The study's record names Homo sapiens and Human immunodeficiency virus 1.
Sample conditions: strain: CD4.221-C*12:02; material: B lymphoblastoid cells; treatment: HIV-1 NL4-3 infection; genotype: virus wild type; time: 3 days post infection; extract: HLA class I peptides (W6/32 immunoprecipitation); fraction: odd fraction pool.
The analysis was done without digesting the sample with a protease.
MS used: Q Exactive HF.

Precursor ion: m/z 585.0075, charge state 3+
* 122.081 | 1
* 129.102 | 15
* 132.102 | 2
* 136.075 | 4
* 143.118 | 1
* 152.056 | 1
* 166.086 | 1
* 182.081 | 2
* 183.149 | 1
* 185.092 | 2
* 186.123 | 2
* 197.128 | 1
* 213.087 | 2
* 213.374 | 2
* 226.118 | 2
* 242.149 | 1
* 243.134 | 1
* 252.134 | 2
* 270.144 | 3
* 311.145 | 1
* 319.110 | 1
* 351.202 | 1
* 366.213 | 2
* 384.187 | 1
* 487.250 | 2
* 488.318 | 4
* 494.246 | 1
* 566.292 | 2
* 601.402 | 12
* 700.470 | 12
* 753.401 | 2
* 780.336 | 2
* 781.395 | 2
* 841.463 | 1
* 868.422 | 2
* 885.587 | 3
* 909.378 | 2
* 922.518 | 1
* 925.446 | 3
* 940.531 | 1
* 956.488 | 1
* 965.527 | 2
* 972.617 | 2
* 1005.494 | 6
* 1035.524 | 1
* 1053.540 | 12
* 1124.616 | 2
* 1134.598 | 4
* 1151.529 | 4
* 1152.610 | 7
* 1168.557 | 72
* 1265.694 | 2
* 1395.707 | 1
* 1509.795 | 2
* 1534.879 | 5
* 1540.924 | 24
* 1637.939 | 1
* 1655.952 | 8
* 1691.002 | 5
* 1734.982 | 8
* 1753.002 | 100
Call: PDGQRNLSGKVILRVT (secure)
PTMs: none; Molecular formula: C75H133N25O23; Calculated mass: 1752.0006 Da; Precursor mass error: +0.0 ppm; Explained intensity: 57%; Bonds covered: 9 of 15; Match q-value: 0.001; Protein match: CD83 antigen (CD83, Q01151); Location: 112-127; Organism: Homo sapiens
Fragment assignments: 185.092 is a2 | 213.087 is b2 | 488.318 is y4 | 601.402 is y5 | 700.470 is y6 | 753.401 is a7 | 781.395 is b7 | 868.422 is b8 | 885.587 is y8 | 925.446 is b9 | 972.617 is y9 | 1035.524 is b10-H2O | 1053.540 is b10 | 1124.616 is a11 | 1134.598 is b11-H2O | 1152.610 is b11 | 1265.694 is b12 | 1534.879 is b14 | 1540.924 is y14 | 1637.939 is y15-H2O | 1655.952 is y15 | 1753.002 is precursor